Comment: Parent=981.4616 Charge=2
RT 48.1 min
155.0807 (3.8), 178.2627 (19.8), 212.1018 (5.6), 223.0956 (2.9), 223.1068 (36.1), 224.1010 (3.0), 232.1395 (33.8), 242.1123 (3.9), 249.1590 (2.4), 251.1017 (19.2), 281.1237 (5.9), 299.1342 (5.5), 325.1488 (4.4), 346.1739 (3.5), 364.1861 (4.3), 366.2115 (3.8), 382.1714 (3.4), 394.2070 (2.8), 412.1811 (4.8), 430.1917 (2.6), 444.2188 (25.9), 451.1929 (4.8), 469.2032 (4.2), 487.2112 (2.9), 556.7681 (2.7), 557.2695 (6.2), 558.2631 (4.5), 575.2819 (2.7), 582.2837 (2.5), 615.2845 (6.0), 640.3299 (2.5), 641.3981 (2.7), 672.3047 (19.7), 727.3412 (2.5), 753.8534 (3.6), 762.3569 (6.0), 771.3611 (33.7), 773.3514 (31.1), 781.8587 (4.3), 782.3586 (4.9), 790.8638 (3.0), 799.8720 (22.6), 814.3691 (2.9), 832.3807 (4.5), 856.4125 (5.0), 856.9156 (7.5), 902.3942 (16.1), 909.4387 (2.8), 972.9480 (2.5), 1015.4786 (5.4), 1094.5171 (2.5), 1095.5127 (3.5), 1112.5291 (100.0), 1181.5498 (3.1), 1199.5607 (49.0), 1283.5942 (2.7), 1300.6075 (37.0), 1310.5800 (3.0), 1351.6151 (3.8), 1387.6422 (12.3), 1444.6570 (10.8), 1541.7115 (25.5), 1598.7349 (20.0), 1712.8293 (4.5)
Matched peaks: int GP at 155.08 | int NP at 212.10 | a2 at 223.11 | int PGS-H2O at 224.10 | y2 at 232.14 | int PGS at 242.11 | b2 at 251.10 | int GPGS at 299.13 | b3-H2O at 346.17 | b3 at 364.19 | int PGSTS at 430.19 | y4 at 444.22 | y11++ at 556.77 | b6-H2O at 557.27 | y5 at 558.26 | b6 at 575.28 | y6 at 615.28 | y7 at 672.30 | y16-H2O++ at 762.36 | y16++ at 771.36 | y8 at 773.35 | y17-H2O++ at 790.86 | y17++ at 799.87 | b9-H2O at 832.38 | y18++ at 856.41 | y18++ M+1 at 856.92 | y9 at 902.39 | p-NH3++ at 972.95 | y10 at 1015.48 | y11-H2O at 1094.52 | y11-NH3 at 1095.51 | y11 at 1112.53 | y12-H2O at 1181.55 | y12 at 1199.56 | y13-NH3 at 1283.59 | y13 at 1300.61 | y14 at 1387.64 | y15 at 1444.66 | y16 at 1541.71 | y17 at 1598.73
Rank 1: SYLGPGSTSPLETGGNPN(deam)GR
Confidence: 98%
Mods: deamidation on N18
Chemical formula: C82H128N24O32
Calculated mass: 1960.9126 Da
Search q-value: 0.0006
Residues whose order the peaks leave open: S1-Y2, P17-N18, G19-R20

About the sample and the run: The proteins underwent trypsin digestion. Fragment spectra were generated by HCD and measured on Orbitrap Fusion Lumos.